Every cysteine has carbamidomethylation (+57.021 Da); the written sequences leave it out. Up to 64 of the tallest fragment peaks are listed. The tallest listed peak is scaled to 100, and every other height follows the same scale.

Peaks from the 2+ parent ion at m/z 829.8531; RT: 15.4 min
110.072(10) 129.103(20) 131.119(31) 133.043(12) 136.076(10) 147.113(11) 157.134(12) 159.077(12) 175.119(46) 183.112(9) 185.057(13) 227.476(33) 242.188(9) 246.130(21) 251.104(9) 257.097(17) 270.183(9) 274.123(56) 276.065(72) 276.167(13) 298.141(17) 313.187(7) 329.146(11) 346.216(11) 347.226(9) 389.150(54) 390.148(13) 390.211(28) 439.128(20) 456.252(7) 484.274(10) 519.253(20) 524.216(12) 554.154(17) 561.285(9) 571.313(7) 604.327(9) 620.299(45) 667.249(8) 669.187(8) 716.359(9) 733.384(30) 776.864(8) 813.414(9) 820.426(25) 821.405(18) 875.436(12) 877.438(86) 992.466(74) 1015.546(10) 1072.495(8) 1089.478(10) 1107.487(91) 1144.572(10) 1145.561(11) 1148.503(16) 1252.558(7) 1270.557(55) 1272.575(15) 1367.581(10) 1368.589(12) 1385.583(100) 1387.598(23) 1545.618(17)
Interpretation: ICDYDDGSLTENTR
Est. probability: 99%
Modified residues: only the fixed ones | Chemical formula: C66H103N19O29S | Theoretical neutral mass: 1657.6890 Da | Mass error: +1.6 ppm | Explained intensity: 65% | Backbone bonds with an ion: 12 of 13 | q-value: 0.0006 | Residues the ladder does not order: G7-S8
Fragment annotation:
133.043 → imm C(cam)
136.076 → imm Y
175.119 → y1
246.130 → a2
274.123 → b2
276.065 → int. CD
276.167 → y2
389.150 → b3
390.211 → y3
439.128 → int. CDY
519.253 → y4
554.154 → int. CDYD
620.299 → y5
716.359 → y6-NH3
733.384 → y6
877.438 → y8
992.466 → y9
1089.478 → y10-H2O
1107.487 → y10
1252.558 → y11-H2O
1270.557 → y11
1367.581 → y12-H2O
1368.589 → y12-H2O 13C
1385.583 → y12
1545.618 → y13

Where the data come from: Enzyme used for proteolysis: trypsin. Precursors were fragmented using HCD; instrument: Q Exactive HF.